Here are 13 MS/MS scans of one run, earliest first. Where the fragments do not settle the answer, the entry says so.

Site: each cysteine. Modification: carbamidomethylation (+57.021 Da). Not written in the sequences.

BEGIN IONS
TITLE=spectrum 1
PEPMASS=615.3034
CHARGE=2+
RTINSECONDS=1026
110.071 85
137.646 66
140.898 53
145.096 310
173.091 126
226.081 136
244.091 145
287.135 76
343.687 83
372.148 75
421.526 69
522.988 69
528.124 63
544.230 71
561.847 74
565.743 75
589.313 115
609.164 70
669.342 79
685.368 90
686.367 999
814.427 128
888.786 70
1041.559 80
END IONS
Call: none found

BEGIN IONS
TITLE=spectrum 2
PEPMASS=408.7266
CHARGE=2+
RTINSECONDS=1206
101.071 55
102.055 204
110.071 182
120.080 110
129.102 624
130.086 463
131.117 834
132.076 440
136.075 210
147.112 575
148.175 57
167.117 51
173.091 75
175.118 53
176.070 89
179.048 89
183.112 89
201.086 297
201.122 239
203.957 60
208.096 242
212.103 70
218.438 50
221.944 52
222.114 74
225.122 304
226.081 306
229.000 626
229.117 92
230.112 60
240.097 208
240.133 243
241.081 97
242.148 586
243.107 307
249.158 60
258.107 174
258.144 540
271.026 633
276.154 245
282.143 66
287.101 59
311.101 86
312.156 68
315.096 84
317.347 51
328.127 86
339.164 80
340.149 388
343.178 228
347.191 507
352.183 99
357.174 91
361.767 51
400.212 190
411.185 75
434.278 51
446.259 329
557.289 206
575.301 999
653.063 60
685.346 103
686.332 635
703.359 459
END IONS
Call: LQEVAEK
Match confidence: 98%
Mods: none | Error: -0.3 ppm | Bond coverage: 6 of 6 | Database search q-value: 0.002 | Order not shown by the fragments: none
Labelled peaks:
- 147.112: y1
- 276.154: y2
- 347.191: y3
- 446.259: y4
- 575.301: y5
- 703.359: y6
- 352.183: y6^2
- 242.148: b2
- 129.102: y1-H2O
- 130.086: y1-NH3
- 258.144: y2-H2O
- 557.289: y5-H2O
- 685.346: y6-H2O
- 686.332: y6-NH3
- 343.178: y6-H2O^2
- 225.122: b2-NH3
- 400.212: prec-NH3^2
- 173.091: int. AE-CO
- 201.086: int. AE
- 201.122: int. EV-CO
- 229.117: int. EV
- 230.112: int. QE-CO
- 240.097: int. QE-H2O
- 258.107: int. QE
- 339.164: int. QEV-H2O
- 357.174: int. QEV
- 101.071: Q immonium
- 102.055: E immonium

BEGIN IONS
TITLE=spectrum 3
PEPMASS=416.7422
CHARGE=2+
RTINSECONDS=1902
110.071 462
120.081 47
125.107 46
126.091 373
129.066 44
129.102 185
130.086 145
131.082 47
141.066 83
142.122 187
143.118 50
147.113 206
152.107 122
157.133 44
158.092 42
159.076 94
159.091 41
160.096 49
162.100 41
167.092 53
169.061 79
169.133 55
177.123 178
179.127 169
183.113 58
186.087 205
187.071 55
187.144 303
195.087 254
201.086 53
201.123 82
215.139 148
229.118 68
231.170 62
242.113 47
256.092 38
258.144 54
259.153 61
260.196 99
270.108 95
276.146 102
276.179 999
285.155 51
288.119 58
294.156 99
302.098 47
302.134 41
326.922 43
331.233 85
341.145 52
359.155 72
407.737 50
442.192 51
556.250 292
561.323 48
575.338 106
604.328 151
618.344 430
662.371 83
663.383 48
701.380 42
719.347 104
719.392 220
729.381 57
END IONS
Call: LTGTEALK
Match confidence: 95%
Mods: none | Error: -0.4 ppm | Bond coverage: 6 of 7 | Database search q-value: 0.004 | Taxon: Brugia malayi | Order not shown by the fragments: T4-E5
Labelled peaks:
- 147.113: y1
- 260.196: y2
- 331.233: y3
- 561.323: y5
- 618.344: y6
- 719.392: y7
- 215.139: b2
- 129.102: y1-H2O
- 130.086: y1-NH3
- 701.380: y7-H2O
- 187.144: a2
- 407.737: prec-H2O^2
- 270.108: int. GTE-H2O
- 288.119: int. GTE
- 302.134: int. TEA
- 359.155: int. GTEA

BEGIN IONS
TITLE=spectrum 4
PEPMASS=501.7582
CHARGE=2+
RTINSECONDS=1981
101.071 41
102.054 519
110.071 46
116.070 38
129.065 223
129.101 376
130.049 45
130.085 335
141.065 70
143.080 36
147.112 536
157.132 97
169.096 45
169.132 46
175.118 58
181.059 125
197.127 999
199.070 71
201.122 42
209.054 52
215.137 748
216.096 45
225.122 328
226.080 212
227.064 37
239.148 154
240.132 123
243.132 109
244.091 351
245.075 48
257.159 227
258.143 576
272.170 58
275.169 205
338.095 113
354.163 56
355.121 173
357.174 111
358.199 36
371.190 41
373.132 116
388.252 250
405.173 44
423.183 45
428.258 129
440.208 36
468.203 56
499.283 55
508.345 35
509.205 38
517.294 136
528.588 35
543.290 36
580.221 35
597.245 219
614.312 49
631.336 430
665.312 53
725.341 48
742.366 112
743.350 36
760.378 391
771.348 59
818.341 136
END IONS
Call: ELENEIQK
Match confidence: 98%
Mods: none | Error: -1.1 ppm | Bond coverage: 6 of 7 | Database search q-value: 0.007 | Taxon: Brugia malayi | Order not shown by the fragments: E1-L2
Labelled peaks:
- 147.112: y1
- 275.169: y2
- 388.252: y3
- 517.294: y4
- 631.336: y5
- 760.378: y6
- 243.132: b2
- 129.101: y1-H2O
- 130.085: y1-NH3
- 257.159: y2-H2O
- 258.143: y2-NH3
- 499.283: y4-H2O
- 614.312: y5-NH3
- 742.366: y6-H2O
- 743.350: y6-NH3
- 225.122: b2-H2O
- 354.163: b3-H2O
- 468.203: b4-H2O
- 597.245: b5-H2O
- 102.054: a1
- 215.137: a2
- 216.096: int. EN-CO
- 226.080: int. EN-H2O
- 244.091: int. EN
- 355.121: int. ENE-H2O
- 357.174: int. LEN
- 371.190: int. EIQ
- 373.132: int. ENE
- 101.071: Q immonium

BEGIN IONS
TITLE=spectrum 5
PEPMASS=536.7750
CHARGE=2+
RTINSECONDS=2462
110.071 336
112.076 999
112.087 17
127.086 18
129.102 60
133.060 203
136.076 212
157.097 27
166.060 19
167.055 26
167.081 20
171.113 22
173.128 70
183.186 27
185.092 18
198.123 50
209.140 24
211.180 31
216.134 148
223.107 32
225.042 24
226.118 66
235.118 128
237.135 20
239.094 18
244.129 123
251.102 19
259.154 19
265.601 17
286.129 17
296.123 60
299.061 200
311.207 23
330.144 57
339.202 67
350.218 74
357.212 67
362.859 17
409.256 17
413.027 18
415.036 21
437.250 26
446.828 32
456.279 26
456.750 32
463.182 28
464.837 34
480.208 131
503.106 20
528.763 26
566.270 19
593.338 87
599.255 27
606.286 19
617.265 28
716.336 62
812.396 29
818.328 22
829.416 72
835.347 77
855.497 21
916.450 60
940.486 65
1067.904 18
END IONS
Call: unknown

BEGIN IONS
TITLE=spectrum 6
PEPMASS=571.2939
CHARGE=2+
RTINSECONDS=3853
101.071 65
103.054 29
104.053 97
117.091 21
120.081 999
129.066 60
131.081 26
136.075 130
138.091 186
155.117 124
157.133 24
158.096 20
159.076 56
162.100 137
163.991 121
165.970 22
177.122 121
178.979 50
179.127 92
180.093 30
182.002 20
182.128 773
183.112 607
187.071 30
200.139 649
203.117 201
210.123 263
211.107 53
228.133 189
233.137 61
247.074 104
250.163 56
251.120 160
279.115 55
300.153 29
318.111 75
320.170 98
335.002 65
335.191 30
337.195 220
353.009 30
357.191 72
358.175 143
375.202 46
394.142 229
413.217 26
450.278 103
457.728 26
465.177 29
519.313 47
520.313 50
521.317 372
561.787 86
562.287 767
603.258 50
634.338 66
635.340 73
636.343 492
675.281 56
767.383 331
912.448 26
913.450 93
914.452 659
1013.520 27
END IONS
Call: unknown

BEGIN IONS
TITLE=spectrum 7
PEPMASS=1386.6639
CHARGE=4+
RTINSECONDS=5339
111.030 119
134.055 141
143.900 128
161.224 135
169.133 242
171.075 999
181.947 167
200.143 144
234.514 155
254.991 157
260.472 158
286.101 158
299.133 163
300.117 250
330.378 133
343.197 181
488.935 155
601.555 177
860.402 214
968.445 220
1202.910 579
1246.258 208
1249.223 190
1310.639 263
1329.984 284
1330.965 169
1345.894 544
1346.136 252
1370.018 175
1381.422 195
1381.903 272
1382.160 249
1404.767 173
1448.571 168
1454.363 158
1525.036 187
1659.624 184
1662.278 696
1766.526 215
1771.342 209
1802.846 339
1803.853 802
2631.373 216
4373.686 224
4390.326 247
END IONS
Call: none found

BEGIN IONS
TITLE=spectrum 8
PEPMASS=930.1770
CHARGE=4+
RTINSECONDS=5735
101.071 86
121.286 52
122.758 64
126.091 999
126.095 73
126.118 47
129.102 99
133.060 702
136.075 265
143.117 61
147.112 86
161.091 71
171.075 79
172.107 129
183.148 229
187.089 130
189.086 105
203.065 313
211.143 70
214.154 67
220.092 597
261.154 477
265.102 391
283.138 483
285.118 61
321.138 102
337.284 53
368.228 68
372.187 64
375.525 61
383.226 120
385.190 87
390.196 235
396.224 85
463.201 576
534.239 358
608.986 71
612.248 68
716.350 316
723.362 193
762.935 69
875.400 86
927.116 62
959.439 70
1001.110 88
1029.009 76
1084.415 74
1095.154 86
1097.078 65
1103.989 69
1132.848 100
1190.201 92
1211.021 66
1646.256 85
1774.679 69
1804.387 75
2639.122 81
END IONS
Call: no confident match

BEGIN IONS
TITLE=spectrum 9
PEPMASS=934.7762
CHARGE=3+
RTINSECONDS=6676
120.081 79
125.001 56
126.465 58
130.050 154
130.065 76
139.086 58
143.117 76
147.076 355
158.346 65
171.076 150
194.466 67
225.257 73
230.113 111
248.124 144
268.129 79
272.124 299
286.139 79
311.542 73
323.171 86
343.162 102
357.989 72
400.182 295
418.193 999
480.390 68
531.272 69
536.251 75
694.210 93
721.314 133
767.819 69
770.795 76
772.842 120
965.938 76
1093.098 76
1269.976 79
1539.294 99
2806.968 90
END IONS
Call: no reliable match

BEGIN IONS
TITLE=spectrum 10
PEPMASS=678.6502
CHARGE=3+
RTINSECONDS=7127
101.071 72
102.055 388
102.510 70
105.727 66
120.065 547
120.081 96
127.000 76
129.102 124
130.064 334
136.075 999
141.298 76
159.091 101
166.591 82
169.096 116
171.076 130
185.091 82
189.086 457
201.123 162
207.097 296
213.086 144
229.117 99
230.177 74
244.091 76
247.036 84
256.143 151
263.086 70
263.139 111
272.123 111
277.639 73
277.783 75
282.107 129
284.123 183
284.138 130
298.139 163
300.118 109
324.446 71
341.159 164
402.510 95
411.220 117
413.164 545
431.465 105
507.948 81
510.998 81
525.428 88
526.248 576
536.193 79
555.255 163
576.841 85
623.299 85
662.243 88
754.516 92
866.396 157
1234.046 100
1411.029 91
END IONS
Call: no confident match

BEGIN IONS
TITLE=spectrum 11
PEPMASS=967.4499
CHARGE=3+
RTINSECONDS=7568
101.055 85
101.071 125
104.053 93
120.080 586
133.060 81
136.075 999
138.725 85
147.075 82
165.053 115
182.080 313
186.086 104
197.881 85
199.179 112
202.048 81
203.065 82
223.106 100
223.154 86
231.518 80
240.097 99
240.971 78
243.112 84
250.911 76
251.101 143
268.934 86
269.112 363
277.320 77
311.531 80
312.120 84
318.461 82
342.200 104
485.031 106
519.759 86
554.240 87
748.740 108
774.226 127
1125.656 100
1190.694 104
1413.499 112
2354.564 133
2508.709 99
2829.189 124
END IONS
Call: no confident match

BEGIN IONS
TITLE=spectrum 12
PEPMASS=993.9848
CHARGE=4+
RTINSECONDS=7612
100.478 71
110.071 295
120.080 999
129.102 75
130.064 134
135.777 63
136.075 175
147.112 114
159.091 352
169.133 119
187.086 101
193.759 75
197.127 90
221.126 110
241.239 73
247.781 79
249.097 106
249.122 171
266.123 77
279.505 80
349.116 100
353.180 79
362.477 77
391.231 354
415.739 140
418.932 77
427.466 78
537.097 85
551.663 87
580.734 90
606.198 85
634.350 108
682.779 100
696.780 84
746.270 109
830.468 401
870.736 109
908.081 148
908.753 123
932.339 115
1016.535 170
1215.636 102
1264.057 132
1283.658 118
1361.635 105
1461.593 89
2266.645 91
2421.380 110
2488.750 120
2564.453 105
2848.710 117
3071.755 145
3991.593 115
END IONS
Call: QHDDSYWVEFTPENIGVHQIEITFADAPVVGSPFK
Match confidence: 90%
Mods: none | Error: +2.4 ppm | Bond coverage: 9 of 34 | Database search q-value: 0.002 | Taxon: Brugia malayi | Order not shown by the fragments: Q1-H2, D3-Y6, V8-E9, F10-A25, D26-A27, P28-V29, V30-S32, P33-F34
Labelled peaks:
- 147.112: y1
- 391.231: y3
- 634.350: y6
- 830.468: y8
- 415.739: y8^2
- 1016.535: y10
- 266.123: b2
- 746.270: b6
- 932.339: b7
- 580.734: b9^2
- 129.102: y1-H2O
- 249.097: b2-NH3
- 169.133: int. PV-CO
- 197.127: int. PV
- 221.126: int. FT-CO
- 249.122: int. FT
- 110.071: H immonium
- 120.080: F immonium
- 136.075: Y immonium
- 159.091: W immonium

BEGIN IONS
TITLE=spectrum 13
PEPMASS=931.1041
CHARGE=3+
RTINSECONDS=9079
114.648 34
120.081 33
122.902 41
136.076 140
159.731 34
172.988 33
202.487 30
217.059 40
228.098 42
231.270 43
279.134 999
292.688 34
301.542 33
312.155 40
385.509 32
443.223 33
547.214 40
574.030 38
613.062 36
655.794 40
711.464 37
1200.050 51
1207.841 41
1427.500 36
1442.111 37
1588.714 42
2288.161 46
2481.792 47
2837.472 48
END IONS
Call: no reliable match

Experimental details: Origin (species): Brugia malayi. Sample conditions: material: whole worms; time: adult female; treatment: PNGase F deglycosylation in 18O water; extract: total tryptic peptides (no enrichment). Digestion was done with trypsin. Recorded with HCD fragmentation (instrument: Q Exactive).